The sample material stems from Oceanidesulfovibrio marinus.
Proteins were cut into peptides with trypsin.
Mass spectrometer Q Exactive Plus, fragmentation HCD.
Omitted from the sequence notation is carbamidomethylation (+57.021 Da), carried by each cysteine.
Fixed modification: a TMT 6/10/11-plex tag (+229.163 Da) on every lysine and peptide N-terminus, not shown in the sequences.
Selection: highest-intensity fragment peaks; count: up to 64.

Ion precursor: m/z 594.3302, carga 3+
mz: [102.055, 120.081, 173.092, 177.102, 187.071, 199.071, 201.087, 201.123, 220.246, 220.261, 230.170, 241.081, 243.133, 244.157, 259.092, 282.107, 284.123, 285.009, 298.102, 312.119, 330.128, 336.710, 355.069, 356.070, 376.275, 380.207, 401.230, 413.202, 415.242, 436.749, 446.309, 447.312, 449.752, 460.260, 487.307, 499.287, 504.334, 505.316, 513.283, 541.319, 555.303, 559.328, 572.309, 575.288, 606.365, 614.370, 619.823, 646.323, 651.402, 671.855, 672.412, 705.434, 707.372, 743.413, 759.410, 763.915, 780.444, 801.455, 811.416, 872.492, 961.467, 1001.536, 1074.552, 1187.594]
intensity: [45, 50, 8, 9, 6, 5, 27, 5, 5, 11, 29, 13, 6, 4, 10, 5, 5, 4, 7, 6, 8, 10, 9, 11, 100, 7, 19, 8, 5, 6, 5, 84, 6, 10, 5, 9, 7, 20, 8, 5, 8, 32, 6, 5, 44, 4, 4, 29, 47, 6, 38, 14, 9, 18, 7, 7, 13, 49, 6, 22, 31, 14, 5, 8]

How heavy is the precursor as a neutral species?
Neutral mass: 1779.969 Da; formula: (m/z − 1.00728) × 3.

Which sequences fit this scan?
TEVLEAEEGFAK (99%)

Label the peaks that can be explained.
{"376.275": "y1", "447.312": "y2", "651.402": "y4", "780.444": "y5", "460.260": "b2", "559.328": "b3", "672.412": "b4", "801.455": "b5", "872.492": "b6", "1001.536": "b7", "1187.594": "b9", "541.319": "b3-H2O", "173.092": "int. EA-CO", "187.071": "int. EG", "201.087": "int. EA", "241.081": "int. EE-H2O", "243.133": "int. LE", "259.092": "int. EE", "312.119": "int. EAE-H2O", "330.128": "int. EAE", "102.055": "imm E", "120.081": "imm F", "230.170": "cleaved tag"}

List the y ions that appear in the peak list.
y1, y2, y4 and y5.